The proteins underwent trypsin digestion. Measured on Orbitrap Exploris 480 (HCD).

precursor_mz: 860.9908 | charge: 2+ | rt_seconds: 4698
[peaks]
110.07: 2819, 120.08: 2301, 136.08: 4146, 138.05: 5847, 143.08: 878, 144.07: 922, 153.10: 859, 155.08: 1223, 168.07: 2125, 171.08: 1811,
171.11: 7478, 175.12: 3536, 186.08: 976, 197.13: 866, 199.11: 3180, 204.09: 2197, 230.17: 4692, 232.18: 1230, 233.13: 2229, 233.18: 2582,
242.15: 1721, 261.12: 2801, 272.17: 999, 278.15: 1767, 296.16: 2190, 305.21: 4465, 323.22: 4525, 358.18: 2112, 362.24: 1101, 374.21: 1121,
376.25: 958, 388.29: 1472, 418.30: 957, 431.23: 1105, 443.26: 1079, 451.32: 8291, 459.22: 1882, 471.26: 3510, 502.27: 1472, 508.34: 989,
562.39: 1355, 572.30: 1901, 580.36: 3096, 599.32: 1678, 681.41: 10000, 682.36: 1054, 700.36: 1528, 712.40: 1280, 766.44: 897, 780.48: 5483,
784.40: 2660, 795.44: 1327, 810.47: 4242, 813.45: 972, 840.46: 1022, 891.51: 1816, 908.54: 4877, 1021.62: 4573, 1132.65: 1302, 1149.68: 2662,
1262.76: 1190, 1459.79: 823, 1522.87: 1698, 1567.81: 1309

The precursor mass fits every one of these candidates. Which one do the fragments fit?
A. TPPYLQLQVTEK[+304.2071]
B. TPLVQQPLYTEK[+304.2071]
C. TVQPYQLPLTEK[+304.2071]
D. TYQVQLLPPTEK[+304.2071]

Final answer: A, TPPYLQLQVTEK[+304.2071]. b and y ions matched: 16 for A, 6 for B, 4 for C and 4 for D.

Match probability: 99%
Ions assigned: y3 = 681.41, y1 = 451.32, a2 = 171.11, y4 = 780.48, y5 = 908.54, y6 = 1021.62, whole tag = 305.21, y11(2+) = 810.47, immonium Y = 136.08, internal PPYL = 471.26, b2 = 199.11, y2 = 580.36, internal PY = 261.12, y7 = 1149.68, internal PY-CO = 233.13, b3 = 296.16, internal PPY = 358.18, b5 = 572.30, b4 = 459.22, y5-NH3 = 891.51, b3-H2O = 278.15, internal LQ = 242.15, y10 = 1522.87, internal PPYLQ = 599.32, b6 = 700.36, internal PYLQ = 502.27, b7-H2O = 795.44, y7-NH3 = 1132.65, internal PPYLQL = 712.40, y8 = 1262.76, internal PYL = 374.21, a4 = 431.23, b6-H2O = 682.36, b7 = 813.45